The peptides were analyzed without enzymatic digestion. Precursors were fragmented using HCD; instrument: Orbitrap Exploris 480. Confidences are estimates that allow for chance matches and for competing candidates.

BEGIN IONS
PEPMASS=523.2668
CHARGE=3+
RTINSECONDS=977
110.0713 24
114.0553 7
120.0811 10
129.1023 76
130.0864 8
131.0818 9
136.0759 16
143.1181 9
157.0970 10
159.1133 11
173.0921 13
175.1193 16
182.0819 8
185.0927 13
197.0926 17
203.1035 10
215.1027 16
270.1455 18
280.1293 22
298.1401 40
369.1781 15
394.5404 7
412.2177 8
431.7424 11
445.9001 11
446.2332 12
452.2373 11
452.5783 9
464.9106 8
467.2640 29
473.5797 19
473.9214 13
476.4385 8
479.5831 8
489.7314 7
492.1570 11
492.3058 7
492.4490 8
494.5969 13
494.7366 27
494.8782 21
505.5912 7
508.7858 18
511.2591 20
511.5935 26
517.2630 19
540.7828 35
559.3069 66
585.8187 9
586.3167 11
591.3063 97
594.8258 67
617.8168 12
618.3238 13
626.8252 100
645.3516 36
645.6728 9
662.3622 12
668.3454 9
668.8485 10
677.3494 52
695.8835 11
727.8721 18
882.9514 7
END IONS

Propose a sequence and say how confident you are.
(+42.01)-ATTATM(+15.99)ATSGSARKR (almost certain, 99%)

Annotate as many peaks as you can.
626.8252 [y12²⁺], 591.3063 [y11²⁺], 594.8258 [y12-CH4SO²⁺], 559.3069 [y11-CH4SO²⁺], 677.3494 [y13²⁺], 298.1401 [b3-H2O], 645.3516 [y13-CH4SO²⁺], 540.7828 [y10²⁺], 467.2640 [y9²⁺], 517.2630 [p-H2O³⁺], 508.7858 [y10-CH4SO²⁺], 727.8721 [y14²⁺], 197.0926 [b2-H2O], 215.1027 [b2], 175.1193 [y1], 369.1781 [b4-H2O], 173.0921 [int(TA)], 185.0927 [int(TT-H2O)], 618.3238 [y12-H2O²⁺ 13C], 617.8168 [y12-H2O²⁺], 431.7424 [y8²⁺], 668.8485 [y13-H2O²⁺ 13C], 203.1035 [int(TT)], 668.3454 [y13-H2O²⁺], 114.0553 [b1]

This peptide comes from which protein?
Eukaryotic initiation factor 4A-III (EIF4A3, P38919, Homo sapiens), residues 2 to 16.

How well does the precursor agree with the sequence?
A theoretical m/z of 523.2667 puts the error at +0.1 ppm.